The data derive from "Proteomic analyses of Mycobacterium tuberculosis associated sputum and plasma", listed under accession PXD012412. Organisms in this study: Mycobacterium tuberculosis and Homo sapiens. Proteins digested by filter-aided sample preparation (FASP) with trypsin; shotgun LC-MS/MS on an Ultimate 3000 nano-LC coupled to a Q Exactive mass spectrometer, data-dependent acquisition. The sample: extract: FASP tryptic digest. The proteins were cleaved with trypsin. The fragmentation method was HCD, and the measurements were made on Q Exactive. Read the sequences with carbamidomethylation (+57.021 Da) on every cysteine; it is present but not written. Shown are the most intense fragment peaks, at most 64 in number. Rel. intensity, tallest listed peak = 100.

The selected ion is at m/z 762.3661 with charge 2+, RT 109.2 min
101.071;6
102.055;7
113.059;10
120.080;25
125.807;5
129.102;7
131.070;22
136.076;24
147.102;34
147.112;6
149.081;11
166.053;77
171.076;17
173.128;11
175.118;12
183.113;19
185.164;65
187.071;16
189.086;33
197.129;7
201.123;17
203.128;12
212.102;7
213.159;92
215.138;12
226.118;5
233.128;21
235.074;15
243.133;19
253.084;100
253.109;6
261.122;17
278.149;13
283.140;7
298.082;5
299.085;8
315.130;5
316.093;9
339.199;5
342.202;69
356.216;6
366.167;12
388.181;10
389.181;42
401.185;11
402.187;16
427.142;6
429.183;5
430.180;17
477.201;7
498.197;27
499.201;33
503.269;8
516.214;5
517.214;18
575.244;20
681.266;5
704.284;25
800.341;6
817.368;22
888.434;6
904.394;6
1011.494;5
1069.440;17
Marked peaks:
y1 166.053
y2 253.084
y3 366.167
y6 681.266
y9 1069.440
b2 213.159
b3 342.202
y2-CH4SO 189.086
y2-H2O 235.074
y4-H2O 477.201
a2 185.164
int. LS-CO 173.128
int. LS-H2O 183.113
int. GE 187.071
int. LS 201.123
int. LE-CO 215.138
int. PY-CO 233.128
int. LE 243.133
int. PY 261.122
int. QGE 315.130
int. LEL 356.216
int. PYQ 389.181
int. PYQGE 575.244
int. PYQGEE 704.284
imm(Q) 101.071
imm(E) 102.055
imm(Y) 136.076
Putative peptide: VLELPYQGEELSM[Oxidation]
Confidence: 99%
Modified residues: oxidation on M13
Monoisotopic mass: 1522.7225 Da
Precursor error: -3.2 ppm
Matched intensity: 64%
Bond coverage: 7 of 12
Protein: Leukocyte elastase inhibitor (SERPINB1, P30740)
Species: Homo sapiens
Observed mass: 1522.718 Da
Peptide ends: one end was not made by the enzyme
Residues whose order the peaks leave open: V1-L2, P5-Q7, G8-E10